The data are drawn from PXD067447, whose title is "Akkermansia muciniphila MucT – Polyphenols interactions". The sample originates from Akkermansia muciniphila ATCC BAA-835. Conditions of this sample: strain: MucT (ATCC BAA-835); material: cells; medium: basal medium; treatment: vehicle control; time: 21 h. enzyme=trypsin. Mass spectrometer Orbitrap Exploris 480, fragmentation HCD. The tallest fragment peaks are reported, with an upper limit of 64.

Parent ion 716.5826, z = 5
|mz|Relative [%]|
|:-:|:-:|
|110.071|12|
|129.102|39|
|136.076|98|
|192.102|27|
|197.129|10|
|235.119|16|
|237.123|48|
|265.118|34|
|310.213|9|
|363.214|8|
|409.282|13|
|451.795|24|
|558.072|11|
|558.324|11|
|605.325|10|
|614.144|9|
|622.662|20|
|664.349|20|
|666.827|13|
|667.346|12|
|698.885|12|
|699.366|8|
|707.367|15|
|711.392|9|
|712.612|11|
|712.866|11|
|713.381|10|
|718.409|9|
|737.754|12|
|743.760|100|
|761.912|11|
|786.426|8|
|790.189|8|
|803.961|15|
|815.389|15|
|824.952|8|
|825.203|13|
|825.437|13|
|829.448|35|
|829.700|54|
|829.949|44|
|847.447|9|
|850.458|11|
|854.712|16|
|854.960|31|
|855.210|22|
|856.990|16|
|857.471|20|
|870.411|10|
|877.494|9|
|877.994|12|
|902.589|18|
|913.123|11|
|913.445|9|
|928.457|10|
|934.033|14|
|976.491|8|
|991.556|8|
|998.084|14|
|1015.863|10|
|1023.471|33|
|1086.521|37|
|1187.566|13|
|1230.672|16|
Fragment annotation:
ion	m/z
y20+++	743.76
immonium Y	136.08
a2	237.12
y1-H2O	129.10
b2	265.12
y8++	451.80
y8	902.59
y15++	803.96
y17++	934.03
y18++	998.08
b13-H2O++	666.83
y13++	698.89
immonium H	110.07
y16++ iso1	877.99
b9-H2O	870.41
y16++	877.49
internal PHK	363.21
Peptide: YTGTIASGHYAIDPHKIFPIHNGADPVKVFKGK
Confidence: 0.90
Other candidates: none
Molecular formula: C167H252N44O44
Theoretical neutral mass: 3577.8834 Da
Error: -1.9 ppm
Bond coverage: 8 of 32
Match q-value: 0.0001
Protein match: starch synthase (Amuc_1869, B2UN72)
Protein positions: 219-251
Protein's organism: Akkermansia muciniphila
Neutral mass: 3577.877 Da
Residues whose order the peaks leave open: Y1-T2, G3-D13, P14-H15, P19-I20, H21-D25, P26-K33
Probably co-isolated: EYYEELTETVR/2 at m/z 716.34, with y5 605.33, y6 718.41, y7 847.45, y8 976.49